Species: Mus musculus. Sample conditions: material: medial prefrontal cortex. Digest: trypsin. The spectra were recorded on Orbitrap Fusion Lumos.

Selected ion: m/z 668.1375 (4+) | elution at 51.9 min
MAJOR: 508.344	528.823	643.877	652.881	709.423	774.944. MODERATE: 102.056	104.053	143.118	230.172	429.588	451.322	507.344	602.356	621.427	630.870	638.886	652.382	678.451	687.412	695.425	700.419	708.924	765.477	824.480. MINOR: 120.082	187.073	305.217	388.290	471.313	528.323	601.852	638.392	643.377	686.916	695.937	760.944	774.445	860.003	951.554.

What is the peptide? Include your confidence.
(+304.21)-K(+304.21)GFDFTLMVAGESGLGK(+304.21)
Match probability: 0.99

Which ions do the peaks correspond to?
y1 +K(+304.21) 451.322, y2 +G 508.344, y3 +L 621.427, y4 +G 678.451, y5 +S 765.477, y7 +GE 951.554, b3++ +(+304.21)-K(+304.21)GF 471.313, b4++ +D 528.823, b5++ +F 602.356, b6++ +T 652.881, b7++ +L 709.423, b8++ +M 774.944, b9++ +V 824.480, b10++ +A 860.003, b6-H2O++ 643.877, b7-H2O++ 700.419, internal GE 187.073, immonium E 102.056, immonium M 104.053, immonium F 120.082, whole tag 305.217

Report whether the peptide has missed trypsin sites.
Yes; the enzyme missed 1, after K1.

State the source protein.
Septin-4 (Septin4, P28661), residues 141 to 157; the same sequence is also encoded elsewhere (other genes: 3).

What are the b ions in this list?
b3, b4, b5, b6, b7, b8, b9 and b10.

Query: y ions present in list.
y1, y2, y3, y4, y5 and y7.